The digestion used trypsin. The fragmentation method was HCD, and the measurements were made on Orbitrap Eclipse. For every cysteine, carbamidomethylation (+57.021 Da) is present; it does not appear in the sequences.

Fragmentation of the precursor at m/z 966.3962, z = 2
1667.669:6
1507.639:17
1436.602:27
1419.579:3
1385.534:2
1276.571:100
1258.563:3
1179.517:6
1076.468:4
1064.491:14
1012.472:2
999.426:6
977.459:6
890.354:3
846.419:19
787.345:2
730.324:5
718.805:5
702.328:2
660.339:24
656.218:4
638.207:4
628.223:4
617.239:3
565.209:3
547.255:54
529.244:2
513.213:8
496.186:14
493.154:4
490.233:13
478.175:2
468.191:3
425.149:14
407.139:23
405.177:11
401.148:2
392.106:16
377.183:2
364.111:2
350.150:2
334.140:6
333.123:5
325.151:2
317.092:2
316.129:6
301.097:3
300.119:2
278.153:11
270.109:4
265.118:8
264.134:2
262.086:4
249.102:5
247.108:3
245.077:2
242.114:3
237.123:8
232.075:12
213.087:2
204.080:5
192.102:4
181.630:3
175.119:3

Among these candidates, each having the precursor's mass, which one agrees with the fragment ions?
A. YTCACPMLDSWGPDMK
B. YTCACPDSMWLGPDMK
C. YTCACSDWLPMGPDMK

Best fit: B

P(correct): 0.99
Ions assigned:
- y(2), 278.153
- y(4), 490.233
- y(5), 547.255
- y(6), 660.339
- y(7), 846.419
- y(8), 977.459
- y(9), 1064.491
- y(10), 1179.517
- y(11), 1276.571
- y(12), 1436.602
- y(12)^2, 718.805
- y(13), 1507.639
- y(14), 1667.669
- b(2), 265.118
- b(3), 425.149
- b(4), 496.186
- b(5), 656.218
- b(11), 1385.534
- y(5)-18, 529.244
- y(11)-18, 1258.563
- y(12)-17, 1419.579
- b(2)-18, 247.108
- b(3)-18, 407.139
- b(4)-18, 478.175
- b(5)-18, 638.207
- a(2), 237.123
- a(4), 468.191
- a(5), 628.223
- internal CA-28, 204.080
- internal PD, 213.087
- internal CA, 232.075
- internal TC, 262.086
- internal GPD, 270.109
- internal PDS, 300.119
- internal TCA, 333.123
- internal CAC, 392.106
- internal GPDM, 401.148
- internal TCAC, 493.154
- internal PDSMW, 617.239
- internal PDSMWL, 730.324